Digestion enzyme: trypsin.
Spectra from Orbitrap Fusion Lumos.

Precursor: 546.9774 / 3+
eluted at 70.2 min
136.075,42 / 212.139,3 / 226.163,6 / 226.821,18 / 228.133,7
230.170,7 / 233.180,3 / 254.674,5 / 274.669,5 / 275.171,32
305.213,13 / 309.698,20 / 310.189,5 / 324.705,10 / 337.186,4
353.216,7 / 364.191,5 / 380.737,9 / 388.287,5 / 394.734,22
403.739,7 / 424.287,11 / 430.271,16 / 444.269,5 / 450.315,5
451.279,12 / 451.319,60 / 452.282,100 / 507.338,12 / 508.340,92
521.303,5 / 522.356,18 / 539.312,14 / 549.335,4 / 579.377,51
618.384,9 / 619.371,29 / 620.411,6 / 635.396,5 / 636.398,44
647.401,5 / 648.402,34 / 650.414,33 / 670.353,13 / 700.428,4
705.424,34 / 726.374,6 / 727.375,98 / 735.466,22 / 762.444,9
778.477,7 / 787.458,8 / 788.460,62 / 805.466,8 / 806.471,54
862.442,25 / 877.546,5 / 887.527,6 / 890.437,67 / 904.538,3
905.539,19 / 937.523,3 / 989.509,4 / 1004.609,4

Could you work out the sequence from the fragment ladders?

A precursor at m/z 546.9774 with charge 3+ means a neutral mass of 1637.910 Da.

y-ion ladder, read starting at the C-terminus, from H2O plus a proton (19.018):
y1 451.319: +432.301 = K(+304.21)
y2 522.356: +71.037 = A
y3 579.377: +57.021 = G
y4 650.414: +71.037 = A
Mass difference, last y ion to MH+: 988.50 = a gap that this step does not resolve

b series, read from the N-terminus, beginning at a proton (1.007):
b1 452.282: +451.275 = F with the terminal +304.21
b2 539.312: +87.030 = S
b3 670.353: +131.041 = M
b4 727.375: +57.022 = G
b5 890.437: +163.062 = Y
b6 989.509: +99.072 = V

matched_peptide = (tmtpro)-FSMGYVAGAK(tmtpro); calculated_mass = 1637.910 Da.

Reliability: 0.99
Identified fragments: 452.28 b1; 727.38 b4; 890.44 b5; 451.32 y1; 579.38 y3; 136.08 imm(Y); 650.41 y4; 862.44 a5; 522.36 y2; 539.31 b2; 670.35 b3; 305.21 tag ion; 424.29 a1; 228.13 int(VAG); 226.16 y1++; 521.30 b2-H2O; 989.51 b6
Probable co-eluting peptide: (tmtpro)-FPVGTVVQGK(tmtpro) (3+), giving 508.34 y2; 549.34 b2; 636.40 y3; 648.40 b3; 705.42 b4; 735.47 y4; 806.47 b5; 905.54 b6; 1004.61 b7